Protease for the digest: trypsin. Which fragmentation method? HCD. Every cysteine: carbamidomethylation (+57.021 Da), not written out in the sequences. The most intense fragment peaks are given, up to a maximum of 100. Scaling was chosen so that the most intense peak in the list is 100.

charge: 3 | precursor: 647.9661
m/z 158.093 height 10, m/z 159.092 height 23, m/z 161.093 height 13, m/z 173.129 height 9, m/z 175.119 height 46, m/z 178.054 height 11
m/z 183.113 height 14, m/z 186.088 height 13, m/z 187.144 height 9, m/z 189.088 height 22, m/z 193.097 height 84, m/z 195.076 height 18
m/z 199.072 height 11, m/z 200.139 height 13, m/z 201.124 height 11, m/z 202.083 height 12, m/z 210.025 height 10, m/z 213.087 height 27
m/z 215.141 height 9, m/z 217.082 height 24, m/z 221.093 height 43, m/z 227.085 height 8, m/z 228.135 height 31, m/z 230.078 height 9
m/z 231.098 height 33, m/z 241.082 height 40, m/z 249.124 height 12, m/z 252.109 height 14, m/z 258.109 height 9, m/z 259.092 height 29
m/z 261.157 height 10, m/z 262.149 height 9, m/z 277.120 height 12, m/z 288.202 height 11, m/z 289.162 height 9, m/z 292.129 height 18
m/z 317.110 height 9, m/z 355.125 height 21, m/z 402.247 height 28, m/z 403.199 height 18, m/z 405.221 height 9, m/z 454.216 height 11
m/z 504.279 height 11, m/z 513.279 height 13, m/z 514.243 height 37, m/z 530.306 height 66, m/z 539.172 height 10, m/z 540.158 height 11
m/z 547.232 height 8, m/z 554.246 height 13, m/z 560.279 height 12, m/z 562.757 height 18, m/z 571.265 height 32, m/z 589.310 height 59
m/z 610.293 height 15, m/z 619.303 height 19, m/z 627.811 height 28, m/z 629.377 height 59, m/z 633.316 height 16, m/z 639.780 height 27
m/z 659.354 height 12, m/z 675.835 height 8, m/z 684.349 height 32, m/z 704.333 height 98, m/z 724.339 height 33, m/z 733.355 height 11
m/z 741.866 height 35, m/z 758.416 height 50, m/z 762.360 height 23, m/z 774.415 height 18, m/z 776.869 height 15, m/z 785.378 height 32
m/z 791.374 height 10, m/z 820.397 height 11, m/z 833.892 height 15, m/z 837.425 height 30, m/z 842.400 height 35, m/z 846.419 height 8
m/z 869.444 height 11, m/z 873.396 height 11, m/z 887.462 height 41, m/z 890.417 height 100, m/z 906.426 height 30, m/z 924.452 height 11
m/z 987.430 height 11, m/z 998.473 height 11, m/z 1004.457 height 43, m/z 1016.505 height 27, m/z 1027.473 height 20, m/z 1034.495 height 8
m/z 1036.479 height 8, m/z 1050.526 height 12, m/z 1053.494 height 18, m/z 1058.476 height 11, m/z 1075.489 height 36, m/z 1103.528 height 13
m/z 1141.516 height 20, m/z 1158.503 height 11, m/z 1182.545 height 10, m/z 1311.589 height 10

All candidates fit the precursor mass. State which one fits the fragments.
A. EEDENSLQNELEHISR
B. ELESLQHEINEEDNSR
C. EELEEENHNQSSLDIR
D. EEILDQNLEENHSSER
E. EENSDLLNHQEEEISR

Chosen: E (EENSDLLNHQEEEISR). How many b and y ions does each candidate match? 4 for A, 3 for B, 4 for C, 4 for D and 16 for E.

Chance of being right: 0.99
Fragment annotation:
y1-NH3	158.093
y1	175.119
a2	231.098
b2-H2O	241.082
b2	259.092
y2	262.149
int. NSD	317.110
b3-H2O	355.125
y4	504.279
y8 2+	514.243
y9-NH3 2+	562.757
y9 2+	571.265
y10-NH3 2+	619.303
y10 2+	627.811
y5	633.316
y11-NH3 2+	675.835
y11 2+	684.349
y12-NH3 2+	733.355
y12 2+	741.866
y6	762.360
y13-NH3 2+	776.869
y13 2+	785.378
y14-NH3 2+	833.892
y14 2+	842.400
y7-NH3	873.396
y7	890.417
y8	1027.473
y9	1141.516
Apparently also in the isolation window: STINHGNLSEEEVQNIR/3 at m/z 647.32, with b2 189.088, y2 288.202, y3 402.247, y4 530.306, b6 610.293, y5 629.377, b7 724.339, y6 758.416, b8 837.425, y7 887.462, b9 924.452, y8 1016.505, b10 1053.494, y9 1103.528, b11 1182.545